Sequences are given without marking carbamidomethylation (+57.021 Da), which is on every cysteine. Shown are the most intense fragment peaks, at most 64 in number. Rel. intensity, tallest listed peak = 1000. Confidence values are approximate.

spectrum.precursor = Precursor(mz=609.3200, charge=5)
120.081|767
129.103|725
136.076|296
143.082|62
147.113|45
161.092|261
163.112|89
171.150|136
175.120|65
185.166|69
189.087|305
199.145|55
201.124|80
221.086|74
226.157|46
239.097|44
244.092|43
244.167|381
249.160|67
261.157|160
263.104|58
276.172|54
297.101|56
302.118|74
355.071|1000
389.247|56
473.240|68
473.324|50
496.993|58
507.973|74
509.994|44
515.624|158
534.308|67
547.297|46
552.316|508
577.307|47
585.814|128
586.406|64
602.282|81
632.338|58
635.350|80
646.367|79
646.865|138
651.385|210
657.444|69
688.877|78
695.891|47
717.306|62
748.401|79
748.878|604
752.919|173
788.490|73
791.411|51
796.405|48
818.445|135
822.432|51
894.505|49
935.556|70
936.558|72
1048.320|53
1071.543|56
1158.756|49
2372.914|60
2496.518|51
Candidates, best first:
* MLLYTEVTRYLDFKVVEGSFVYKGGK 0.90
Elemental formula: C143H220N32O39S
Theoretical neutral mass: 3041.5936 Da
Precursor error: -9.8 ppm
Explained intensity: 37%
Backbone bonds with an ion: 9 of 25
Protein's organism: Homo sapiens
Annotation:
| m/z | ion |
|---|---|
| 120.081 | imm. F |
| 129.103 | y1-H2O+ |
| 136.076 | imm. Y |
| 147.113 | y1+ |
| 261.157 | y3+ |
| 389.247 | y4+ |
| 515.624 | y14+++ |
| 534.308 | TRYL internal |
| 552.316 | y5+ |
| 577.307 | y11-NH3++ |
| 585.814 | y11++ |
| 635.350 | y12++ |
| 651.385 | y6+ |
| 1071.543 | y10+ |

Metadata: In terms of species, the sample is from Homo sapiens. The digest was prepared with trypsin. The fragments were produced by HCD.